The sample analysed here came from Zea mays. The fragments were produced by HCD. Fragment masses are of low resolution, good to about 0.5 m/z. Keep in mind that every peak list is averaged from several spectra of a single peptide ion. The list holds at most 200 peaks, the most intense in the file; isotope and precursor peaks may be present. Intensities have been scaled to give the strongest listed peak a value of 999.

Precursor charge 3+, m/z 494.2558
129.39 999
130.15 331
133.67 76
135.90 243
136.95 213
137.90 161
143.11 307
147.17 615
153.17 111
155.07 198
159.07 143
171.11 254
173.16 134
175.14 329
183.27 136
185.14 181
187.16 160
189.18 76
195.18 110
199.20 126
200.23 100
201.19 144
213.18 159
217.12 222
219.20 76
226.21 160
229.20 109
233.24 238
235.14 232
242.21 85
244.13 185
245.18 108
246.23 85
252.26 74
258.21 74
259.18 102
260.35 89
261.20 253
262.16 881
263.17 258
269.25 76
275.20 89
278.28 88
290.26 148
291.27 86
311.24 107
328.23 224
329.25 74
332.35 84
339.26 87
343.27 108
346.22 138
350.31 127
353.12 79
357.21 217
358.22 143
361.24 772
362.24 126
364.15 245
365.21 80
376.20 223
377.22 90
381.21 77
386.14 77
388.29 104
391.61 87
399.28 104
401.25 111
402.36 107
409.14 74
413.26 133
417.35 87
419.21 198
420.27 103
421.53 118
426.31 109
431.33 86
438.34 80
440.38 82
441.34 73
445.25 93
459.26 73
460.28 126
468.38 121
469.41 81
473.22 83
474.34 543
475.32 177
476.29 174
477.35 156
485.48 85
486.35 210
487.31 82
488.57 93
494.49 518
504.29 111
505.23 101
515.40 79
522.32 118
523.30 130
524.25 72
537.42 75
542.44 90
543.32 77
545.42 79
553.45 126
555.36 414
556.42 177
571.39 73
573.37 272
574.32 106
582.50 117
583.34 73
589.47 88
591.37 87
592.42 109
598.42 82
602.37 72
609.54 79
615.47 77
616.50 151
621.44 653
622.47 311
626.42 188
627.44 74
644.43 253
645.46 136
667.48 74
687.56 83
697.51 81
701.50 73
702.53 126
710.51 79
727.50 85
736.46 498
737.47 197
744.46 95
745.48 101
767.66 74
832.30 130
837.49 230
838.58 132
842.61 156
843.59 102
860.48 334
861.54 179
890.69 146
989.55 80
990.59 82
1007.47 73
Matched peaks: y1 +K at 147.17; y2 +D at 262.16; y3 +V at 361.24; y4 +L at 474.34; y5 +F at 621.44; y6 +D at 736.46; y7 +T at 837.49; b3 +KVE at 357.21; b4 +E at 486.35; b5 +S at 573.37; b6 +A at 644.43; b7 +T at 745.48; b8 +D at 860.48; b9 +F at 1007.47; b9^2 at 504.29; y3-18 at 343.27; b3-18 at 339.26; b5-18 at 555.36; b9-18 at 989.55; y3 iso1 at 362.24; y4 iso1 at 475.32; b4 iso1 at 487.31; b5-18 iso1 at 556.42; b5 iso1 at 574.32; y5 iso1 at 622.47; b6 iso1 at 645.46; y6 iso1 at 737.47; y7 iso1 at 838.58; b8 iso1 at 861.54
Top candidate: KVEESATDFLVDK, probability 99%
Explained intensity: 33% | Cleavages seen: 10 of 12